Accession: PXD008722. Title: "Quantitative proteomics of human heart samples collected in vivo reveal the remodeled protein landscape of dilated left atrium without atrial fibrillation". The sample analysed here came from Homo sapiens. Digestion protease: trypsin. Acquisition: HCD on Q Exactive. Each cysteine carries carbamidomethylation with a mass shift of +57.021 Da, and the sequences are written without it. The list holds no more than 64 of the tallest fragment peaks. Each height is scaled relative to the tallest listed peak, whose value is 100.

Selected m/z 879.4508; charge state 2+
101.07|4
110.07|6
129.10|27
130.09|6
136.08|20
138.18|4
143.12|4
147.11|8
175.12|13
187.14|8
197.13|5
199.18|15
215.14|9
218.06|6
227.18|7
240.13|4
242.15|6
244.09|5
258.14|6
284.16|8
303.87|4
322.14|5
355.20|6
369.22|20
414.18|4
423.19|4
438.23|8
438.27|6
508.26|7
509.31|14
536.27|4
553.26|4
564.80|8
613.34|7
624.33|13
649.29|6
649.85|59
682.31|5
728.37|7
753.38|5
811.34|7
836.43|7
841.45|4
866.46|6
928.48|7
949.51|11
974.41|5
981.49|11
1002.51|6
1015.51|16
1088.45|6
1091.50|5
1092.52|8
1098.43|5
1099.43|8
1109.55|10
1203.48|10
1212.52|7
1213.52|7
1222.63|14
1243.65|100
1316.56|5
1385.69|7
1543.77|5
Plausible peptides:
1. ITSAYLQDIEN[Deamidated]AYKK 99%
Mods: deamidation on N11
Formula: C79H124N18O27
Matched intensity: 33%
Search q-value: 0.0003
From protein: NADH dehydrogenase [ubiquinone] 1 alpha subcomplex subunit 10, mitochondrial (NDUFA10, O95299)
Protein positions: 229-243
Taxon: Homo sapiens
Order not shown by the fragments: I1-T2, S3-A4, Y13-K14
What each peak is:
147.11,y1
438.27,y3
509.31,y4
624.33,y5
753.38,y6
866.46,y7
981.49,y8
1109.55,y9
1222.63,y10
1385.69,y11
1543.77,y13
215.14,b2
536.27,b5
129.10,y1-H2O
130.09,y1-NH3
1092.52,y9-NH3
197.13,b2-H2O
284.16,b3-H2O
355.20,b4-H2O
187.14,a2
322.14,int SAY
423.19,int TSAY
101.07,imm Q
136.08,imm Y